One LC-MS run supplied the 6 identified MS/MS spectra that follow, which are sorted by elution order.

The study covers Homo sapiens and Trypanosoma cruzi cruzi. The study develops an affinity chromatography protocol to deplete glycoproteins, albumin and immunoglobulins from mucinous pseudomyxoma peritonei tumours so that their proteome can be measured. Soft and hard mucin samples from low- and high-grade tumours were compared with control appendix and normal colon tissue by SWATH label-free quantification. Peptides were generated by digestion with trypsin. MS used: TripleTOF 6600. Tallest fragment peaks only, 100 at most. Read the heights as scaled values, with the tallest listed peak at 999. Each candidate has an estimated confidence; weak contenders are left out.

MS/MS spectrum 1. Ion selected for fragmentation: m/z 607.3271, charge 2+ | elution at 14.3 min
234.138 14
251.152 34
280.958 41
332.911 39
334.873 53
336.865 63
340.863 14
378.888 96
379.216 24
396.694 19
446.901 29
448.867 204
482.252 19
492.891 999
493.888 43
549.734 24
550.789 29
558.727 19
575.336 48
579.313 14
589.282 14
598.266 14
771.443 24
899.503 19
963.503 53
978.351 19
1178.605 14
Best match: LHQAM(ox)KGVGTR (90%)
Observed mass: 1212.640 Da | Residues the ladder does not order: A4-R11
Matched peaks:
* 251.152 = b2
* 379.216 = b3
* 482.252 = y9^2+
* 550.789 = y10^2+
* 575.336 = parent-CH4SO^2+
* 963.503 = y9

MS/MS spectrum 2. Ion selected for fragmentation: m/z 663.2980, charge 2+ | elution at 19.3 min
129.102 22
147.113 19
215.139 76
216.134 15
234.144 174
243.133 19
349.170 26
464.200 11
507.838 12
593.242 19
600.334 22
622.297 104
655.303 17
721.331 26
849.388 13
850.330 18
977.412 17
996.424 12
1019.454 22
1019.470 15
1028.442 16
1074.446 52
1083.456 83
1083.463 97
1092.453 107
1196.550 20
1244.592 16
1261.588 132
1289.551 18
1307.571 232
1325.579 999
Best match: EISM(ox)QKEDDSK (99%)
Observed mass: 1324.581 Da | Residues the ladder does not order: none
Matched peaks:
* 129.102 = y1-H2O
* 147.113 = y1
* 215.139 = a2
* 216.134 = y2-H2O
* 234.144 = y2
* 243.133 = b2
* 349.170 = y3
* 464.200 = y4
* 593.242 = y5
* 721.331 = y6
* 849.388 = y7
* 977.412 = b8
* 996.424 = y8
* 1019.454 = y9-CH4SO
* 1074.446 = b9-H2O
* 1083.463 = y9
* 1092.453 = b9
* 1196.550 = y10
* 1325.579 = parent

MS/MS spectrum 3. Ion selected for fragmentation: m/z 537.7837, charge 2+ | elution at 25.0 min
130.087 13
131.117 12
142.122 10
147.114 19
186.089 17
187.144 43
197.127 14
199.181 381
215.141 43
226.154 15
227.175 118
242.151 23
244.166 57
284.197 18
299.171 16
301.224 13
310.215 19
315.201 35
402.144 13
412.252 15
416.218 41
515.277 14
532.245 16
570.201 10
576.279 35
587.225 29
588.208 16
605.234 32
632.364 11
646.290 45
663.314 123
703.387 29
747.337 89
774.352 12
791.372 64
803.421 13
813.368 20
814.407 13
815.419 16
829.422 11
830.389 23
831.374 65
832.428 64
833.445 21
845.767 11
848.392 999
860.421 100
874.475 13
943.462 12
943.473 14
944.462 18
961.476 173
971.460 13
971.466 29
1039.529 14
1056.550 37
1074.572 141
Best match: LIGQSC(cam)TAPK (99%)
Observed mass: 1073.553 Da | Residues the ladder does not order: C6-T7
Matched peaks:
* 130.087 = y1-NH3
* 147.114 = y1
* 186.089 = GQ internal
* 199.181 = a2
* 226.154 = y2-H2O
* 227.175 = b2
* 244.166 = y2
* 284.197 = b3
* 299.171 = IGQ internal
* 315.201 = y3
* 412.252 = b4
* 576.279 = y5
* 646.290 = y6-NH3
* 663.314 = y6
* 774.352 = y7-NH3
* 791.372 = y7
* 830.389 = y8-H2O
* 831.374 = y8-NH3
* 848.392 = y8
* 943.462 = y9-H2O
* 961.476 = y9

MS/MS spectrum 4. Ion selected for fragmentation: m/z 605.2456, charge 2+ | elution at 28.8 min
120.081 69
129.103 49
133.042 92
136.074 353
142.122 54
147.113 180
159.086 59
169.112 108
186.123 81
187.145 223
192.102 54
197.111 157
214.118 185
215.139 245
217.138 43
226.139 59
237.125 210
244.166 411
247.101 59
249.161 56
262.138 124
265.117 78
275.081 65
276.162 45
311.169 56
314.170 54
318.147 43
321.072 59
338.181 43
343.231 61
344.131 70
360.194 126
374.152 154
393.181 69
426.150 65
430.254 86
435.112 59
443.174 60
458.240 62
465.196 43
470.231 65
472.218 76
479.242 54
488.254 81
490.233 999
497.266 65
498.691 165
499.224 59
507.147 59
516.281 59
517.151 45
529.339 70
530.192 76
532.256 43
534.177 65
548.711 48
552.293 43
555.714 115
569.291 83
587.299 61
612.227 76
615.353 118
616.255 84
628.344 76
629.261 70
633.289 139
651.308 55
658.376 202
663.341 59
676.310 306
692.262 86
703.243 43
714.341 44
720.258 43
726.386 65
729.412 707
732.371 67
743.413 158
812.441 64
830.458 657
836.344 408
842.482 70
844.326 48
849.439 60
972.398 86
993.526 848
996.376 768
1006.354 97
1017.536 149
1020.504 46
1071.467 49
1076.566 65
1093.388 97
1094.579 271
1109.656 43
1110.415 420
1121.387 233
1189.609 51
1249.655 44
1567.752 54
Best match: VNC(cam)C(cam)WPMDK (99%)
Observed mass: 1208.477 Da | Residues the ladder does not order: none
Matched peaks:
* 129.103 = y1-H2O
* 133.042 = imm C(cam)
* 147.113 = y1
* 186.123 = a2
* 214.118 = b2
* 262.138 = y2
* 374.152 = b3
* 393.181 = y3
* 435.112 = NC(cam)C(cam) internal
* 472.218 = y4-H2O
* 490.233 = y4
* 498.691 = y7^2+
* 507.147 = C(cam)C(cam)W internal
* 517.151 = b4-NH3
* 534.177 = b4
* 555.714 = y8^2+
* 676.310 = y5
* 692.262 = a5
* 703.243 = b5-NH3
* 720.258 = b5
* 836.344 = y6
* 996.376 = y7
* 1093.388 = y8-NH3
* 1110.415 = y8
Probably mixed in: TVHMM(ox)PMQVQVQVNR, charge 3, m/z 605.31; its peaks: b3 338.181, b5 616.255, y6 743.413, y7 842.482

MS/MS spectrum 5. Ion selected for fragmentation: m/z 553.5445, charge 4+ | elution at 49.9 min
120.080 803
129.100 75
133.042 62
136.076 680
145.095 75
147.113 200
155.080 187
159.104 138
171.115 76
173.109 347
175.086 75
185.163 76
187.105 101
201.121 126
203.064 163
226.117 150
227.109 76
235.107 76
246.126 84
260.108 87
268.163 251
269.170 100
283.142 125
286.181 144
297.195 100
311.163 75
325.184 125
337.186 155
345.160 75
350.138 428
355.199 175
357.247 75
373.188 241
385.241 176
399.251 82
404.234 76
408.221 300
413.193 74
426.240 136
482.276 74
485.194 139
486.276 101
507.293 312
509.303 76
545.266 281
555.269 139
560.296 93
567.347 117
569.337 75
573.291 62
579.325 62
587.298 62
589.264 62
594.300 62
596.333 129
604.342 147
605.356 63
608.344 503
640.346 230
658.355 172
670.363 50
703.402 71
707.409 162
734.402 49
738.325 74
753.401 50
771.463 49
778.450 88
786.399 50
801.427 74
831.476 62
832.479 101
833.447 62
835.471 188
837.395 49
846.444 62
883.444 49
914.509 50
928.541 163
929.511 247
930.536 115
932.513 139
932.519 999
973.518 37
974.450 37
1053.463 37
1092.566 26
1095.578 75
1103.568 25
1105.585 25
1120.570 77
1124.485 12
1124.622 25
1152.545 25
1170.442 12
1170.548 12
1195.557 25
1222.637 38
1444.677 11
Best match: ATLVC(cam)LISDFYPGAVTVAWK (99%)
Observed mass: 2210.149 Da | Residues the ladder does not order: A1-L3, I7-D9, G13-A14, T16-V17, A18-W19
Matched peaks:
* 120.080 = imm F
* 133.042 = imm C(cam)
* 136.076 = imm Y
* 145.095 = a2
* 147.113 = y1
* 155.080 = b2-H2O
* 226.117 = PGA internal
* 268.163 = b3-H2O
* 286.181 = b3
* 350.138 = SDF internal
* 357.247 = a4
* 373.188 = LVC(cam) internal
* 385.241 = b4
* 404.234 = y3
* 486.276 = y4-NH3
* 545.266 = b5
* 604.342 = y5
* 640.346 = b6-H2O
* 658.355 = b6
* 703.402 = y6
* 831.476 = y8
* 928.541 = y9
* 973.518 = b9
* 1120.570 = b10

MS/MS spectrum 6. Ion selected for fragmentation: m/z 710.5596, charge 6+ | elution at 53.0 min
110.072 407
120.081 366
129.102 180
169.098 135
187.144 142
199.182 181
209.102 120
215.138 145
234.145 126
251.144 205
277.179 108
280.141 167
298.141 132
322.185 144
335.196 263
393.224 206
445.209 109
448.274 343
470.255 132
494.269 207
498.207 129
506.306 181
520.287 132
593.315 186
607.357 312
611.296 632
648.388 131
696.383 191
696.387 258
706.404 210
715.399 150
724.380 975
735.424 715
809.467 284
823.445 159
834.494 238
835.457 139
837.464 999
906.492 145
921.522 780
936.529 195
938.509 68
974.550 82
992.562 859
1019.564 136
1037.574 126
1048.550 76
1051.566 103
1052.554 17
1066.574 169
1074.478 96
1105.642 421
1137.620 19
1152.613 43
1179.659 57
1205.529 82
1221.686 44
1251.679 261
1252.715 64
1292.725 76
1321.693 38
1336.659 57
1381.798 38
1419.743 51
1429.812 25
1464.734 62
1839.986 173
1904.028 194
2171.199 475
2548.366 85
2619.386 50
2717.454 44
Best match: LLSHC(cam)LLVTLAAHLPAEFTPAVHASLDKFLASVSTVLTSK (99%)
Observed mass: 4257.314 Da | Residues the ladder does not order: L1-C5, L10-A11, L14-P15, F18-T19, P20-V22, H23-K28, T35-V36, S39-K40
Matched peaks:
* 110.072 = imm H
* 120.081 = imm F
* 129.102 = y1-H2O
* 169.098 = PA internal
* 187.144 = TL-CO internal
* 199.182 = a2
* 209.102 = AH internal
* 215.138 = TL internal
* 234.145 = y2
* 280.141 = AAH internal
* 298.141 = PAE internal
* 322.185 = AHL internal
* 335.196 = y3
* 393.224 = LAAH internal
* 445.209 = PAEF internal
* 448.274 = y4
* 611.296 = b5
* 648.388 = y6
* 696.383 = a6
* 706.404 = b13-H2O^2+
* 715.399 = b13^2+
* 724.380 = b6
* 735.424 = y7
* 809.467 = a7
* 834.494 = y8
* 837.464 = b7
* 921.522 = y9
* 936.529 = b8
* 974.550 = y10-H2O
* 992.562 = y10
* 1019.564 = b9-H2O
* 1037.574 = b9
* 1105.642 = y11
* 1221.686 = b11
* 1252.715 = y12
* 1292.725 = b12
* 1429.812 = b13
* 1839.986 = b17
* 1904.028 = y18
* 2171.199 = y21
* 2548.366 = y24
* 2619.386 = y25